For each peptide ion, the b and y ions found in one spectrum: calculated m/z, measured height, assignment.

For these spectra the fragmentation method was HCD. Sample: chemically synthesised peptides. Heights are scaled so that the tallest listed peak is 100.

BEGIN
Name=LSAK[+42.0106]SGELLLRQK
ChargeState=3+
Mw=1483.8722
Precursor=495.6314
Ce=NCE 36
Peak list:
147.113 (17.0) [y1]
201.123 (20.0) [b2]
272.682 (3.0) [y4++]
275.171 (2.0) [y2]
329.224 (9.0) [y5++]
385.766 (10.0) [y6++]
431.272 (33.0) [y3]
442.266 (5.0) [b4]
450.287 (2.0) [y7++]
478.798 (10.0) [y8++]
522.314 (33.0) [y9++]
544.357 (80.0) [y4]
607.367 (45.0) [y10++]
642.885 (23.0) [y11++]
657.441 (66.0) [y5]
686.401 (40.0) [y12++]
715.362 (12.0) [b7]
770.525 (41.0) [y6]
899.567 (12.0) [y7]
956.589 (52.0) [y8]
1043.621 (100.0) [y9]
1213.726 (6.0) [y10]
END

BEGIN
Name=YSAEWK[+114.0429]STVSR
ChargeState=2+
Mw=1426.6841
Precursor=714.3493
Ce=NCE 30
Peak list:
175.119 (12.0) [y1]
251.103 (23.0) [b2]
262.151 (31.0) [y2]
322.140 (10.0) [b3]
361.219 (11.0) [y3]
451.182 (22.0) [b4]
462.267 (18.0) [y4]
489.262 (32.0) [y7++]
549.299 (100.0) [y5]
553.783 (5.0) [y8++]
589.302 (19.0) [y9++]
632.818 (17.0) [y10++]
637.262 (7.0) [b5]
791.437 (93.0) [y6]
879.400 (9.0) [b6]
977.516 (95.0) [y7]
1106.559 (46.0) [y8]
1177.596 (33.0) [y9]
1264.628 (16.0) [y10]
END

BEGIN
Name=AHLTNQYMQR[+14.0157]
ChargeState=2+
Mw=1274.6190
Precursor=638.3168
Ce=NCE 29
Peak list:
189.135 (5.0) [y1]
209.103 (90.0) [b2]
322.187 (39.0) [b3]
423.235 (5.0) [b4]
448.234 (5.0) [y3]
537.278 (2.0) [b5]
602.798 (28.0) [y9++]
611.297 (10.0) [y4]
739.356 (8.0) [y5]
853.398 (19.0) [y6]
954.446 (79.0) [y7]
1067.530 (100.0) [y8]
END

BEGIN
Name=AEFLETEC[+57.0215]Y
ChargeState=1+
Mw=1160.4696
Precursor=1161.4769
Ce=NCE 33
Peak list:
182.081 (6.0) [y1]
201.087 (70.0) [b2]
342.112 (58.0) [y2]
348.155 (100.0) [b3]
461.239 (18.0) [b4]
471.154 (3.0) [y3]
572.202 (2.0) [y4]
590.282 (7.0) [b5]
691.330 (5.0) [b6]
END

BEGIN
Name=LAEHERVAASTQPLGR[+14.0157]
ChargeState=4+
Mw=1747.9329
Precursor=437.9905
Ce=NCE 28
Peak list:
185.128 (5.0) [b2]
189.135 (6.0) [y1]
228.650 (23.0) [y4++]
246.156 (21.0) [y2]
359.240 (24.0) [y3]
368.690 (3.0) [b6++]
418.225 (6.0) [b7++]
453.743 (20.0) [b8++]
456.293 (100.0) [y4]
489.262 (25.0) [b9++]
532.778 (24.0) [b10++]
583.302 (7.0) [b11++]
647.331 (4.0) [b12++]
736.374 (2.0) [b6]
835.442 (1.0) [b7]
906.479 (4.0) [b8]
977.516 (5.0) [b9]
1064.548 (3.0) [b10]
1165.596 (1.0) [b11]
END